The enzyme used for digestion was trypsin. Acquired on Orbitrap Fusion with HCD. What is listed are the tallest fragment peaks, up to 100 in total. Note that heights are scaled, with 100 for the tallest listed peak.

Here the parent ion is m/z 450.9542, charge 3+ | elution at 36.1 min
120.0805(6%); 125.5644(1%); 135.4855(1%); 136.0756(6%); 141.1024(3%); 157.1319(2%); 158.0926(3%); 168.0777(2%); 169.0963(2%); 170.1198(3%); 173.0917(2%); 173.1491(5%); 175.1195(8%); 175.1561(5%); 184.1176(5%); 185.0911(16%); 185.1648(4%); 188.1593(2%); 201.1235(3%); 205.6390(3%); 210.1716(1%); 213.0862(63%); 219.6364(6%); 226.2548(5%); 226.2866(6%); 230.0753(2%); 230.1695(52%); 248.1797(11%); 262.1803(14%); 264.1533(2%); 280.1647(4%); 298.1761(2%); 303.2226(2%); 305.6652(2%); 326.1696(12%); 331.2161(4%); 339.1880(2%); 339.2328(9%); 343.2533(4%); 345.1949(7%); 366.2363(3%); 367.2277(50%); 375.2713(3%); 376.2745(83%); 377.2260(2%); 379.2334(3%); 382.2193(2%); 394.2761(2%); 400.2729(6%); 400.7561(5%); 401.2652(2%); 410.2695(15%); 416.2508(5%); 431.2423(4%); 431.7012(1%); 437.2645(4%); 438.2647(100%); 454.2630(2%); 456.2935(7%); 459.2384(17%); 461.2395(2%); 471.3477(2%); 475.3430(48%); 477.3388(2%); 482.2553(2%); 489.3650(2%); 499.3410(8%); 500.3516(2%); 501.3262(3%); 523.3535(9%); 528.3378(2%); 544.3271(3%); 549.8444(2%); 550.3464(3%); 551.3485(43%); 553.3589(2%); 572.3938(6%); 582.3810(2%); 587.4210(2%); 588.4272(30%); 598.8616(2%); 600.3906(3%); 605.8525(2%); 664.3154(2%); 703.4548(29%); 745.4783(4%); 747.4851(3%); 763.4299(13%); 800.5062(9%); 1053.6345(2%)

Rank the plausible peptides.
* [TMT6plex]-HAIPN[Deamidated]LVK[TMT6plex] | 0.99

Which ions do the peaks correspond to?
b2+ = 438.26, y1+ = 376.27, internal-PN[Deamidated] = 213.09, whole tag = 230.17, b1+ = 367.23, y2+ = 475.34, b3+ = 551.35, y3+ = 588.43, y4+ = 703.45, internal-PN[Deamidated]-CO = 185.09, a2+ = 410.27, b5+ = 763.43, internal-IPN[Deamidated] = 326.17, y5+ = 800.51, a1+ = 339.23, a3+ = 523.35, b2++ = 219.64, y5++ = 400.76, b1++ = 184.12, b5++ = 382.22

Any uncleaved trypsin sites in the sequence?
None were missed.

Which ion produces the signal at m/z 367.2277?
That peak, m/z 367.2277, is b1+: the first residue (H), charge 1+.

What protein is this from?
Catenin delta-1 (CTNND1, O60716), residues 750 to 757.

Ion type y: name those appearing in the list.
y1, y2, y3, y4 and y5.